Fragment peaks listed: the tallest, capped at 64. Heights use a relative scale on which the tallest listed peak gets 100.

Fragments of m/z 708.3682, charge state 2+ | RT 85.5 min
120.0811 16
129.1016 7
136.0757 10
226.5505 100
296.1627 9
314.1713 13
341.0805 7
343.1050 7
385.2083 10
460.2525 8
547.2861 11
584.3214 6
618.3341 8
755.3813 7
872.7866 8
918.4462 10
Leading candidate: [Acetyl]-ATVALNWASPSTR, good, 90%
Mods: acetylation on the N-terminus
Precursor mass error: +1.0 ppm
Intensity explained: 26%
Bonds covered: 5 of 12
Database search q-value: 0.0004
From protein: Eukaryotic translation initiation factor 3 subunit K (FOMPIDRAFT_1058067, S8G1S3)
Location: 2-14
Observed mass: 1414.722 Da
Order not shown by the fragments: A1-V3, N6-A8, P10-R13
Annotated peaks: 296.1627 [b3-H2O+] | 314.1713 [b3+] | 385.2083 [b4+] | 460.2525 [y4+] | 547.2861 [y5+] | 918.4462 [y8+]

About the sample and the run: Sample source (organism): Fomitopsis pinicola. Proteins were digested with trypsin. Analysis was carried out on Orbitrap Exploris 480.